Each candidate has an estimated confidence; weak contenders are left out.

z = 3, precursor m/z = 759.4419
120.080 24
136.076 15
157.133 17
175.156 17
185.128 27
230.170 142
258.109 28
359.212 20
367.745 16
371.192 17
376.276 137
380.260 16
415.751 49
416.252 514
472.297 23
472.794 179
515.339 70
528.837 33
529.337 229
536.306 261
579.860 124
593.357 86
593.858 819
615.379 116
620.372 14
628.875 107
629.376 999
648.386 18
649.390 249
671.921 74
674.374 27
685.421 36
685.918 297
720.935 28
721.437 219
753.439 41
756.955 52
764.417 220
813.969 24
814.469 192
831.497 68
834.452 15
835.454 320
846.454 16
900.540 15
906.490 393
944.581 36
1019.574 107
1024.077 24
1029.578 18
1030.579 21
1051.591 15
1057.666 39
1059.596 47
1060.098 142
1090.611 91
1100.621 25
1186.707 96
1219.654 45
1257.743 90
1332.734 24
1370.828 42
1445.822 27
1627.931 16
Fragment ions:
- 376.276: y1 +K[+229.1629]
- 536.306: y2 +C[+57.0215]
- 649.390: y3 +L
- 764.417: y4 +D
- 835.454: y5 +A
- 906.490: y6 +A
- 1019.574: y7 +I
- 1090.611: y8 +A
- 1219.654: y9 +E
- 1332.734: y10 +L
- 1445.822: y11 +I
- 359.212: b1 +[+229.1629]-E
- 831.497: b3 +K[+229.1629]D
- 416.252: b3^2
- 944.581: b4 +I
- 472.794: b4^2
- 1057.666: b5 +L
- 529.337: b5^2
- 1186.707: b6 +E
- 593.858: b6^2
- 1257.743: b7 +A
- 629.376: b7^2
- 1370.828: b8 +I
- 685.918: b8^2
- 721.437: b9^2 +A
- 756.955: b10^2 +A
- 1627.931: b11 +D
- 814.469: b11^2
- 620.372: b7-H2O^2
- 753.439: precursor-H2O^3
- 157.133: internal AI-CO
- 185.128: internal AI
- 258.109: internal AAD
- 371.192: internal IAAD
- 230.170: whole tag
Candidates, best first:
- [+229.1629]-EK[+229.1629]DILEAIAADLC[+57.0215]K[+229.1629] [99%]
Mods: a TMT 6/10/11-plex tag on the N-terminus, a TMT 6/10/11-plex tag on K2, carbamidomethylation on C13 and a TMT 6/10/11-plex tag on K14; Elemental formula: C92[13C]12H177N20[15N]3O30S; Precursor mass error: -1.2 ppm; Explained intensity: 83%; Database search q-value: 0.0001; Protein match: Aldehyde dehydrogenase (ALDH3A2, A0ABI7XY13)

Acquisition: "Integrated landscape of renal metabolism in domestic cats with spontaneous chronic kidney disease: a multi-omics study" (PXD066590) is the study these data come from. The sample comes from Felis catus. Experimental condition: material: kidney medulla. Proteins were subjected to digestion with trypsin. The spectra were recorded on Orbitrap Fusion Lumos.